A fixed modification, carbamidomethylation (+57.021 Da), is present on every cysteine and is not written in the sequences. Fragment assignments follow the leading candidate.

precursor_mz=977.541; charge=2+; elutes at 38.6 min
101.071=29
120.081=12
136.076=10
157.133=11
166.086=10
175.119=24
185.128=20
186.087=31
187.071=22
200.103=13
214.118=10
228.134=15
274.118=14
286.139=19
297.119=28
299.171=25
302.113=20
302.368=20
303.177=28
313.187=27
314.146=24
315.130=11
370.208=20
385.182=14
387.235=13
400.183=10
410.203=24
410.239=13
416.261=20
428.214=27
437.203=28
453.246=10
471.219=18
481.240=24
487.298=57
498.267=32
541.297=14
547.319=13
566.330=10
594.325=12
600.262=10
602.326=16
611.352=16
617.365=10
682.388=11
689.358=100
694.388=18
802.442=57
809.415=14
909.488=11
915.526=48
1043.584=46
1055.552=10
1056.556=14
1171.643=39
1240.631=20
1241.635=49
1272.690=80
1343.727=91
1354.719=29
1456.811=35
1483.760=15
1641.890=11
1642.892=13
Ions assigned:
101.071 → imm. Q
157.133 → a(2)
175.119 → y(1)
185.128 → b(2)
186.087 → QG internal
187.071 → DA internal
200.103 → AQ internal
299.171 → GQL internal
303.177 → y(2)
313.187 → b(3)
314.146 → QGQ internal
370.208 → b(4)
385.182 → AQGQ internal
416.261 → y(3)
428.214 → DAIQ internal
481.240 → b(5)-NH3
487.298 → y(4)
498.267 → b(5)
594.325 → b(6)-NH3
602.326 → y(5)
611.352 → b(6)
682.388 → b(7)
689.358 → y(6)
802.442 → y(7)
915.526 → y(8)
1043.584 → y(9)
1171.643 → y(10)
1272.690 → y(11)
1343.727 → y(12)
1456.811 → y(13)
1641.890 → y(15)
1642.892 → y(15) 13C
Best hit: IAQGQLATQQLISDAIQR
Estimated probability: 0.99
Chemical formula: C83H144N26O28 | Share of listed intensity explained: 66% | Order not shown by the fragments: I1-A2

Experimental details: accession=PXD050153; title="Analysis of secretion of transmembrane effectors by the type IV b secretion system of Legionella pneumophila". The analysed material came from Legionella pneumophila. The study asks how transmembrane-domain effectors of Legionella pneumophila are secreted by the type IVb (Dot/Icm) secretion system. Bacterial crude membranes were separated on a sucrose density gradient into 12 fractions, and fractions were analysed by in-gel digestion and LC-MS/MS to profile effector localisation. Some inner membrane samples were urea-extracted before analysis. Enzyme: trypsin. Measured on Q Exactive (HCD).